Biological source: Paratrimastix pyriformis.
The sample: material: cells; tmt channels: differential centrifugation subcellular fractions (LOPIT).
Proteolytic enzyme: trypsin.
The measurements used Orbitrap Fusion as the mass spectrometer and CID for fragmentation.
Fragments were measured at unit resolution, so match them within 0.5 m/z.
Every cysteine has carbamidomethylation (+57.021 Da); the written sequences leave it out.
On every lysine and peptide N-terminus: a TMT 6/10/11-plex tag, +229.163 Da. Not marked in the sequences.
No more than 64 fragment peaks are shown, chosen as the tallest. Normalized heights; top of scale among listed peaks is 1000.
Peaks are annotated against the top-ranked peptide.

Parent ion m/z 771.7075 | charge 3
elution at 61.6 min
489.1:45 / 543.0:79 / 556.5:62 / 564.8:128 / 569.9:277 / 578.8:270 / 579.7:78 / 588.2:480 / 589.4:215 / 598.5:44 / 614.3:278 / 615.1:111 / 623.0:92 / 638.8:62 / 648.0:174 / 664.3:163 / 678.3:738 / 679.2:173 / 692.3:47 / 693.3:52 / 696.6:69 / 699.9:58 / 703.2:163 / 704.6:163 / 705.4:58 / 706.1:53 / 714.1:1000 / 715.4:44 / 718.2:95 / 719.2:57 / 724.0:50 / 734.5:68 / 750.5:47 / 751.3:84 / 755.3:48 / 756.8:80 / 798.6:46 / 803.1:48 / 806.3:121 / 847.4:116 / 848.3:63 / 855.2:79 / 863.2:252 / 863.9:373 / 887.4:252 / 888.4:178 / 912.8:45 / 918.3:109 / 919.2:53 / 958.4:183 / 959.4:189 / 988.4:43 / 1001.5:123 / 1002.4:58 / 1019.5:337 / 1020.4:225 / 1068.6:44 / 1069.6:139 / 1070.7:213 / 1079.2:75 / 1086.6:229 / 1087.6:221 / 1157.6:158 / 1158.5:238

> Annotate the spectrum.
714.1 b11^2, 678.3 b10^2, 588.2 y5, 1019.5 b7, 614.3 b9^2, 578.8 b8^2, 887.4 y8, 863.2 y16^2 or b14^2, 1086.6 y10, 1020.4 b7 13C, 589.4 y5 13C, 958.4 y9, 888.4 y8 13C, 648.0 y12^2, 703.2 y6, 1157.6 y11, 1069.6 y10-NH3, 1001.5 b7-H2O, 847.4 b5, 718.2 b4, 848.3 b5 13C, 719.2 b4 13C, 798.6 y15^2, 489.1 y4

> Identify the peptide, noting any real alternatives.
ACQEEATHAQALADVQGER
Confidence: 99%

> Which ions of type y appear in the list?
y4, y5, y6, y8, y9, y10, y11, y12 and y15.

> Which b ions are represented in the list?
b4, b5, b7, b8, b9, b10 and b11.

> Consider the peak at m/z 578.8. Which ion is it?
m/z 578.8 represents b8^2, namely the first 8 residues (ACQEEATH), charge 2+.